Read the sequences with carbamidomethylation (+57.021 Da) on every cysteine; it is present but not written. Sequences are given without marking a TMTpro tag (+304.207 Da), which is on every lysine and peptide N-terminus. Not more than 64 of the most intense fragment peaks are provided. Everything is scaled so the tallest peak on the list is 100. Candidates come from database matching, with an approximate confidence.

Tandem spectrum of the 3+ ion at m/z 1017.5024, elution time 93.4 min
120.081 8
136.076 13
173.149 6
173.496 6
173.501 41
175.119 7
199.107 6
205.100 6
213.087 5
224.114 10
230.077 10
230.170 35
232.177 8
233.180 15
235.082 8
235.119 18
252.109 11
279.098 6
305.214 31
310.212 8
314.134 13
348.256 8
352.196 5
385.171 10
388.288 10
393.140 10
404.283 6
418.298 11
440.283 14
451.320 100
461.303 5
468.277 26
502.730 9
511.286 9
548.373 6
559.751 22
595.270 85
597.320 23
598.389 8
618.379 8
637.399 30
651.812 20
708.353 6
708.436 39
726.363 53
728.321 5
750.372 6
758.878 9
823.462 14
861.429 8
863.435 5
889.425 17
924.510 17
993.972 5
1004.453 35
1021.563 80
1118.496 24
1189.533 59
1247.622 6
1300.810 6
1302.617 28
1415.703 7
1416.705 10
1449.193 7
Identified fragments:
451.32 → y1 +K
637.40 → y2 +W
708.44 → y3 +A
823.46 → y4 +D
924.51 → y5 +T
1021.56 → y6 +P
511.29 → y6^2
468.28 → b1 +Y
597.32 → b2 +E
726.36 → b3 +E
889.43 → b4 +Y
1004.45 → b5 +D
1118.50 → b6 +N
1189.53 → b7 +A
1302.62 → b8 +I
1415.70 → b9 +I
758.88 → y10-H2O^2
708.35 → b3-H2O
440.28 → a1
861.43 → a4
199.11 → int. PT
224.11 → int. NH-CO
230.08 → int. DN
235.12 → int. HP
252.11 → int. NH
279.10 → int. YD
314.13 → int. PTD
385.17 → int. PTDA
393.14 → int. YDN
136.08 → imm(Y)
305.21 → whole tag
1416.71 → b9+i
First choice: YEEYDNAIITMMNHPTDAWK [0.99]
Modifications: only the fixed ones
Elemental formula: C124[13C]14H206N28[15N]4O41S2
Calculated monoisotopic mass: 3049.4811 Da
Mass error: +1.4 ppm
Share of listed intensity explained: 65%
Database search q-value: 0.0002
Source protein: Clathrin heavy chain 1 (Cltc, P11442)
Position in protein: 1368-1387
Taxon: Rattus norvegicus
Neutral mass: 3049.485 Da
Residues the ladder does not order: T10-H14

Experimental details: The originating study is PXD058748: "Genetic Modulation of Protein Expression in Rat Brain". Species sampled: Rattus norvegicus. The sample: material: whole brain. Digestion of the proteins employed trypsin. How were the spectra acquired? On Orbitrap Fusion, using HCD.